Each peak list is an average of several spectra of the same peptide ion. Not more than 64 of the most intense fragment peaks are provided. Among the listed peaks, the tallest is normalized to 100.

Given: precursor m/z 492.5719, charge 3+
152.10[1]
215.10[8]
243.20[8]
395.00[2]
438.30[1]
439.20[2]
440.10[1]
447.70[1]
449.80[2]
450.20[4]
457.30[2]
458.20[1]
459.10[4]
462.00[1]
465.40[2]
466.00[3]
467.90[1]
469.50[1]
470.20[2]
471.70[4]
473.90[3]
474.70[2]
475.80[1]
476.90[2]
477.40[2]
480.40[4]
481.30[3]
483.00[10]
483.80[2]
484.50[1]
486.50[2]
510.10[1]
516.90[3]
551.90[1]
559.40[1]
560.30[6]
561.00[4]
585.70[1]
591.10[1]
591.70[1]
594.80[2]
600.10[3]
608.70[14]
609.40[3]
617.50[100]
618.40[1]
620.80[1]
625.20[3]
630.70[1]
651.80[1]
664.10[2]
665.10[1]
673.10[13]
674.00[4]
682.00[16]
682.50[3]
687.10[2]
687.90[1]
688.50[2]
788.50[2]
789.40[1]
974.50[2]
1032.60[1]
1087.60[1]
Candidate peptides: {"LENSDEYDHLLK": "confident, 99%"}
Elemental formula: C64H98N16O24
Monoisotopic mass: 1474.6940 Da
Bond coverage: 7 of 11
Interpreted peaks: 617.50 y10²⁺ | 682.00 y11²⁺ | 673.10 y11-H2O²⁺ | 243.20 b2 or y2-NH3 | 215.10 a2 | 560.30 y9²⁺ | 450.20 y7-H2O²⁺ | 459.10 y7²⁺ | 516.90 y8²⁺ | 625.20 y5 | 395.00 y6²⁺

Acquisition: The sample under study is from Schizosaccharomyces pombe. Precursor fragmentation: CID. MS2 resolution: low (0.5 m/z tolerance).